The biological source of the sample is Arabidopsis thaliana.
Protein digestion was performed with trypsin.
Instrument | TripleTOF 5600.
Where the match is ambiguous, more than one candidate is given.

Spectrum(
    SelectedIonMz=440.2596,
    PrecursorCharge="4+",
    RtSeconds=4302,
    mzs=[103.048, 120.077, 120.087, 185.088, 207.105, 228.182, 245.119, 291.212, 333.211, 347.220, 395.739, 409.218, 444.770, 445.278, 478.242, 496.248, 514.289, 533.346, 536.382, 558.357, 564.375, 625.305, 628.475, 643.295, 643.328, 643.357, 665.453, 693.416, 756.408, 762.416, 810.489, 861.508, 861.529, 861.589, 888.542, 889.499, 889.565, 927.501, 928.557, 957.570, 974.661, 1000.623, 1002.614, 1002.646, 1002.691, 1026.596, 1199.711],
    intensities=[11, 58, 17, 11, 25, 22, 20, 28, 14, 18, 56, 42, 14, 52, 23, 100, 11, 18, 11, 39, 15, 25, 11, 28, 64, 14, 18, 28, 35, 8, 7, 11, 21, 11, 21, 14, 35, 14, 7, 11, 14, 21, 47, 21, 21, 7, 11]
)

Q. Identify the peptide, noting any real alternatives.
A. (+144.10)-K(+144.10)FEPVIIFSFSR 0.99

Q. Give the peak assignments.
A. 409.218 y(3), 496.248 y(4), 643.328 y(5), 756.408 y(6), 564.375 b(2), 693.416 b(3), 395.739 b(4) 2+, 445.278 b(5) 2+, 1002.614 b(6), 558.357 b(7) 2+, 478.242 y(4)-H2O, 625.305 y(5)-H2O, 536.382 a(2)

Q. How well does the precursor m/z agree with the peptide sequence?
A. The expected m/z is 440.2603, making the error -1.5 ppm.

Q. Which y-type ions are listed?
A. y3, y4, y5 and y6.

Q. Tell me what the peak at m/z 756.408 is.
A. m/z 756.408 is due to y(6), that is, the last 6 residues (IFSFSR), charge 1+.

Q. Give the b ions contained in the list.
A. b2, b3, b4, b5, b6 and b7.